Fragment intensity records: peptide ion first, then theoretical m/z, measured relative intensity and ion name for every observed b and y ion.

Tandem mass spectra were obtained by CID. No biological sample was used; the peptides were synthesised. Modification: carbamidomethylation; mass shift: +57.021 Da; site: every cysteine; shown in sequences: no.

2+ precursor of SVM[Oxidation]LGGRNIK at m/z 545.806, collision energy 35
187.108 68 b2
260.197 27 y2
294.185 5 y5++
322.696 12 y6++
334.143 231 b3
359.189 5 b7++
374.240 39 y3
379.238 65 y7++
416.211 52 b8++
447.227 40 b4
452.755 999 y8++
472.753 59 b9++
502.289 80 y9++
530.341 72 y4
561.270 4 b6
587.362 128 y5
644.384 615 y6
717.371 33 b7
757.468 405 y7
831.414 100 b8
904.503 138 y8
944.498 223 b9
1003.572 1 y9

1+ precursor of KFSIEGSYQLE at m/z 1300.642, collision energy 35
363.203 1 b3
389.203 2 y3
476.287 14 b4
552.266 9 y4
605.329 110 b5
639.298 4 y5
662.351 38 b6
696.320 16 y6
749.383 106 b7
825.362 64 y7
912.446 277 b8
938.447 29 y8
1025.479 74 y9
1040.505 451 b9
1153.589 999 b10
1172.547 59 y10

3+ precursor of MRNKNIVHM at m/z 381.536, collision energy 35
144.062 1 y2++
150.058 111 y1
193.596 1 y3++
250.138 8 y4++
265.647 82 b4++
287.117 83 y2
288.149 33 b2
307.160 37 y5++
322.668 138 b5++
371.207 60 y6++
386.186 68 y3
402.192 23 b3
428.745 68 b7++
497.274 999 b8++
499.270 129 y4
506.279 304 y8++
530.287 139 b4
613.313 70 y5
644.330 6 b5
757.414 3 b6
856.482 10 b7

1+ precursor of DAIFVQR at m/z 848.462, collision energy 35
300.155 37 b3
303.178 7 y2
402.246 12 y3
447.224 41 b4
546.292 18 b5
549.314 15 y4
662.398 19 y5
674.351 5 b6
733.436 999 y6

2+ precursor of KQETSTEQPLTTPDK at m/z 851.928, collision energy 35
257.161 34 b2
262.140 26 y2
359.193 507 y3
386.203 54 b3
386.216 54 y7++
450.245 1 y8++
460.240 279 y4
487.251 42 b4
514.767 7 y9++
515.246 7 b9++
561.288 191 y5
565.290 3 y10++
574.283 47 b5
608.806 9 y11++
622.312 25 b11++
659.330 19 y12++
672.836 7 b12++
674.372 46 y6
675.331 61 b6
721.362 6 b13++
723.852 3 y13++
771.425 999 y7
778.876 611 b14++
787.881 219 y14++
804.373 202 b7
899.483 232 y8
932.432 434 b8
1028.526 231 y9
1029.485 73 b9
1129.573 249 y10
1142.569 234 b10
1216.606 308 y11
1243.616 279 b11
1317.653 410 y12
1344.664 519 b12
1441.717 1 b13
1446.696 431 y13
1556.744 126 b14
1574.754 130 y14

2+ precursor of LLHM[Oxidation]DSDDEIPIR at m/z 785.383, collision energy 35
227.175 1 b2
288.203 3 y2
357.168 1 b6++
364.234 81 b3
371.708 1 y6++
385.256 255 y3
414.681 1 b7++
429.222 1 y7++
472.195 1 b8++
498.340 123 y4
511.270 23 b4
530.251 1 y9++
536.716 1 b9++
593.258 1 b10++
603.769 8 y10++
626.297 36 b5
627.382 125 y5
641.785 8 b11++
672.298 999 y11++
698.327 1 b12++
713.329 11 b6
728.840 73 y12++
742.409 83 y6
828.356 39 b7
857.436 33 y7
943.383 62 b8
944.468 129 y8
1059.495 171 y9
1072.425 76 b9
1185.509 213 b10
1206.531 154 y10
1282.562 2 b11
1343.590 18 y11
1395.646 17 b12
1456.674 1 y12

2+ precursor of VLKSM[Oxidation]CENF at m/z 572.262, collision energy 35
166.086 33 y1
213.160 239 b2
280.129 145 y2
288.165 1 b5++
341.255 105 b3
409.172 41 y3
428.287 40 b4
432.701 44 b7++
466.186 15 y7++
489.723 527 b8++
522.728 142 y8++
575.322 8 b5
716.238 44 y5
735.353 110 b6
803.270 538 y6
864.395 325 b7
931.365 999 y7
978.438 173 b8
1044.449 65 y8

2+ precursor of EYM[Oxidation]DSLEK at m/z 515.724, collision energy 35
147.113 70 y1
276.155 363 y2
293.113 35 b2
369.671 380 y6++
389.239 220 y3
440.149 16 b3
451.202 30 y7++
476.271 449 y4
555.176 15 b4
591.298 999 y5
642.208 2 b5
738.334 289 y6
755.292 2 b6
884.334 32 b7

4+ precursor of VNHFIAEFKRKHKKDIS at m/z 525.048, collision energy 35
197.455 37 y5+++
214.119 50 b2
219.134 31 y2
231.632 7 y4++
243.141 4 y6+++
249.627 2 b4++
285.840 8 y7+++
295.679 14 y5++
306.169 5 b5++
334.161 41 y3
337.873 8 y8+++
351.178 53 b3
362.863 7 b9+++
364.208 91 y6++
380.572 18 y9+++
406.208 12 b7++
428.256 33 y7++
429.595 999 y10+++
457.595 26 b11+++
462.256 41 y4
479.743 28 b8++
496.288 251 y12+++
498.246 27 b4
503.281 60 b12+++
506.307 268 y8++
533.982 33 y13+++
543.790 10 b9++
570.354 53 y9++
583.005 163 y14+++
588.677 69 b14+++
590.351 44 y5
611.330 49 b5
621.841 157 b10++
627.020 142 b15+++
643.888 219 y10++
664.715 228 b16+++
666.706 489 y16+++
682.367 47 b6
685.888 116 b11++
708.410 124 y11++
727.410 25 y6
743.928 171 y12++
754.418 5 b12++
800.470 98 y13++
811.410 114 b7
818.465 9 b13++
855.505 6 y7
874.004 118 y14++
882.513 7 b14++
958.478 5 b8
1011.606 1 y8
1086.573 2 b9
1139.701 1 y9
1286.769 1 y10

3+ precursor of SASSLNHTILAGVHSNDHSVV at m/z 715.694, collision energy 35
217.155 30 y2
221.126 2 y4++
246.108 21 b3
304.187 32 y3
333.140 12 b4
349.167 5 b7++
379.177 4 y7++
399.691 13 b8++
441.246 74 y4
446.225 45 b5
447.707 242 y8++
456.233 20 b9++
497.241 45 y9++
512.775 44 b10++
525.752 84 y10++
548.293 62 b11++
556.273 96 y5
560.267 55 b6
561.270 80 y11++
576.804 183 b12++
617.812 150 y12++
626.338 150 b13++
670.315 85 y6
674.354 68 y13++
694.868 384 b14++
697.326 555 b7
724.878 50 y14++
738.384 141 b15++
757.348 279 y7
793.408 276 y15++
795.405 94 b16++
798.374 80 b8
852.919 999 b17++
894.406 385 y8
911.458 180 b9
921.448 941 b18++
1014.498 95 b20++
1024.542 123 b10
1050.496 114 y10
1095.579 143 b11
1121.533 74 y11
1152.601 159 b12
1234.617 62 y12
1251.669 269 b13
1347.702 7 y13
1388.728 5 b14
1448.749 6 y14
1475.760 1 b15
1704.830 3 b17